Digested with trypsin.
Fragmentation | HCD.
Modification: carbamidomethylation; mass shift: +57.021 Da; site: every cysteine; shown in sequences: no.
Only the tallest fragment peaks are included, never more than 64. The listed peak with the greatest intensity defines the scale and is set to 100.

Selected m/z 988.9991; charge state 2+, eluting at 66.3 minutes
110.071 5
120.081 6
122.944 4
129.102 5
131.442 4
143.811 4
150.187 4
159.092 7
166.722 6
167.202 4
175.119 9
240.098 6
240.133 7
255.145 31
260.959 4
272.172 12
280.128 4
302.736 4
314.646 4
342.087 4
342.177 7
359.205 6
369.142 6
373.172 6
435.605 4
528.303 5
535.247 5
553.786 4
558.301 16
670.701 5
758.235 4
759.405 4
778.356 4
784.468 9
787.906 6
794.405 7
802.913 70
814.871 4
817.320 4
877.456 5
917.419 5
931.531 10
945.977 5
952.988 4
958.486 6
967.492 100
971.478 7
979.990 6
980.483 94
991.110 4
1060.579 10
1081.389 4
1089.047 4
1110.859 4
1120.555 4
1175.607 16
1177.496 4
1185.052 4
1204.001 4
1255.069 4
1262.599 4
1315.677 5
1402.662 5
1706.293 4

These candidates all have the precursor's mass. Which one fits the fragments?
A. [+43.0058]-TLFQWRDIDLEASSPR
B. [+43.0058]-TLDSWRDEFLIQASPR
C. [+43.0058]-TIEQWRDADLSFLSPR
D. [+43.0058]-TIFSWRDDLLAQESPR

Final answer: B, [+43.0058]-TLDSWRDEFLIQASPR. b and y ions matched in the spectrum: 4 for A, 12 for B, 4 for C and 3 for D.

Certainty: 0.99
What each peak is: 980.483 is precursor-NH3(2+), 802.913 is y13(2+), 255.145 is y2-NH3, 558.301 is y5, 1175.607 is y10, 272.172 is y2, 1060.579 is y9, 931.531 is y8, 784.468 is y7, 175.119 is y1, 159.092 is imm W, 342.177 is y3-NH3, 794.405 is y13-NH3(2+), 240.133 is b2-H2O, 979.990 is precursor-H2O(2+), 120.081 is imm F, 373.172 is b3, 359.205 is y3, 917.419 is b7, 1402.662 is b11-NH3, 759.405 is y12(2+)